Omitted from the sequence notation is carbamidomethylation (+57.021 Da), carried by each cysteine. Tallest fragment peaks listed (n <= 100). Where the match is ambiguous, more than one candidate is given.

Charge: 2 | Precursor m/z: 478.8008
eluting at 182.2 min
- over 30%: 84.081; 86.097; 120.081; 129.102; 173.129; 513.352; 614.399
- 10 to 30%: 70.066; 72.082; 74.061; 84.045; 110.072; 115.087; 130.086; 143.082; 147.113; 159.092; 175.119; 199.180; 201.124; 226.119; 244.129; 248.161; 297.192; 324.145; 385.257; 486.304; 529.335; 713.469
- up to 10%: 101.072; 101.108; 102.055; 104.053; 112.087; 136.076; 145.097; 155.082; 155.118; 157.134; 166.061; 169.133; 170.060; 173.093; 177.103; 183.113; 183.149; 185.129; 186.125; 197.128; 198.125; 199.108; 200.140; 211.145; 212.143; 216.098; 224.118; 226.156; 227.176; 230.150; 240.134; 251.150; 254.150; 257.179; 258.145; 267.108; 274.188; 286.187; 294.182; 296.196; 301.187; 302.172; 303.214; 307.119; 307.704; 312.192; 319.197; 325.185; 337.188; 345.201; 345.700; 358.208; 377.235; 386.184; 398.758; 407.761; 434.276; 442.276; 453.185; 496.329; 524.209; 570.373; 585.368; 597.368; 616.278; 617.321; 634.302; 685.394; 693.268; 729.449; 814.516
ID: AATVTPLRK (0.99)
Molecular formula: C42H77N13O12
Theoretical neutral mass: 955.5815 Da
Precursor mass error: +5.8 ppm
Share of listed intensity explained: 54%
Bonds covered: 6 of 8
From protein: proton-translocating NAD(P)(+) transhydrogenase (NNT, A0ABI7ZK95)
Assigned peaks: 70.07 = imm(P) | 72.08 = imm(V) | 74.06 = imm(T) | 84.08 = imm(K-NH3) | 86.10 = imm(L/I) | 101.11 = imm(K) | 112.09 = imm(R-NH3) | 115.09 = a2 | 129.10 = y1-H2O | 130.09 = y1-NH3 | 143.08 = b2 | 147.11 = y1 | 226.12 = b3-H2O | 244.13 = b3 | 257.18 = y4 2+ | 286.19 = y2-NH3 | 294.18 = internal TPL-H2O | 302.17 = internal TVT | 303.21 = y2 | 307.70 = y5 2+ | 312.19 = internal TPL | 325.19 = b4-H2O | 398.76 = y7-H2O 2+ | 407.76 = y7 2+ | 434.28 = y8-H2O 2+ | 496.33 = y4-NH3 | 513.35 = y4 | 597.37 = y5-NH3 | 614.40 = y5 | 713.47 = y6 | 814.52 = y7

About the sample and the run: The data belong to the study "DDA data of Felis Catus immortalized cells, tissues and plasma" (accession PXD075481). Taxon: Felis catus. Recorded for this sample: material: brain tissue; health: healthy. The digestion used trypsin. Acquisition details: instrument Q Exactive HF, fragmentation HCD.